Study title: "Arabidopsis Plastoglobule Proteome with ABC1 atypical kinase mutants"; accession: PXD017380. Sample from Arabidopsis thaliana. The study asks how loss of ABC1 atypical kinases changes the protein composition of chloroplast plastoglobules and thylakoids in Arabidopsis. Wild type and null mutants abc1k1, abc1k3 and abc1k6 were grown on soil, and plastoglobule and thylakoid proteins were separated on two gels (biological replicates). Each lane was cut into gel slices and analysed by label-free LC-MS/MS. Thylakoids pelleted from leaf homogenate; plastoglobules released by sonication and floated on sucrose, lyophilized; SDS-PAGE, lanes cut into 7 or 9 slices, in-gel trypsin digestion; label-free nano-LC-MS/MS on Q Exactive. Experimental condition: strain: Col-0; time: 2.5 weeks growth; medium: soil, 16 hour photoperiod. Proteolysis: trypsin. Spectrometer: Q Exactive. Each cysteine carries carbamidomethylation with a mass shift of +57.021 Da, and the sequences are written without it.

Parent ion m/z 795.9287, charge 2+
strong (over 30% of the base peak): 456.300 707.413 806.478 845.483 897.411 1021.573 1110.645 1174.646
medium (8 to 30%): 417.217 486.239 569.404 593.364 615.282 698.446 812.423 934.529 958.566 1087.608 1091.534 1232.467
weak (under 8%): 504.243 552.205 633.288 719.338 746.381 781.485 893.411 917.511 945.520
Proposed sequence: (+27.99)-FAGLSEIM(+15.99)EIPVLK
Confidence: unlikely, 30%
Runners-up: none of these - likely, 70%
Neutral mass: 1589.843 Da
Fragment ions:
417.217 b4
486.239 b5-H2O
504.243 b5
569.404 y5
615.282 b6-H2O
633.288 b6
698.446 y6
746.381 b7
781.485 y7-CH4SO
845.483 y7
893.411 b8
958.566 y8
1087.608 y9
1110.645 y10-CH4SO
1174.646 y10